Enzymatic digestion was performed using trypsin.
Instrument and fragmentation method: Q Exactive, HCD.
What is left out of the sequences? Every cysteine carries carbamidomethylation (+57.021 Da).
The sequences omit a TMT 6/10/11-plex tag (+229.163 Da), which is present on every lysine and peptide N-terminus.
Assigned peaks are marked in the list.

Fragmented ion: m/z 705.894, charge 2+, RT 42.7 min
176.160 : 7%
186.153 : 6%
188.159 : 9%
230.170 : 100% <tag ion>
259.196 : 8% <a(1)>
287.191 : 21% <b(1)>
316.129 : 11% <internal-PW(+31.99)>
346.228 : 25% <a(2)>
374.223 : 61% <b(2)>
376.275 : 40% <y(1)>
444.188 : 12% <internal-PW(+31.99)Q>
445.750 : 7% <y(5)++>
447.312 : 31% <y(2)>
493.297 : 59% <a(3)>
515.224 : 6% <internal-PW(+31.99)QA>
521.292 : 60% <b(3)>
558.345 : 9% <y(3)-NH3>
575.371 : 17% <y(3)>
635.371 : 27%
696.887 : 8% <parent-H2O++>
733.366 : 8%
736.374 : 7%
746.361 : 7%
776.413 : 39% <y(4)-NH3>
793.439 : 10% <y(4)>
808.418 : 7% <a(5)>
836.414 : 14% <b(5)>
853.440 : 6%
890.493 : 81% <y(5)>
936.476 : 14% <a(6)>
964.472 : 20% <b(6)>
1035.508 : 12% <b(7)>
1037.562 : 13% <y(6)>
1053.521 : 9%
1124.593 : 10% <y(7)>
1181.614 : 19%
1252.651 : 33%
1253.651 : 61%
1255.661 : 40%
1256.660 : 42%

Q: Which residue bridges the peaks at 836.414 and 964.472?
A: It works out to 128.058, which fits glutamine (Q) (residue mass 128.059).

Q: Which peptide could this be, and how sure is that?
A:
* GSFPW(+31.99)QAK, probability 90%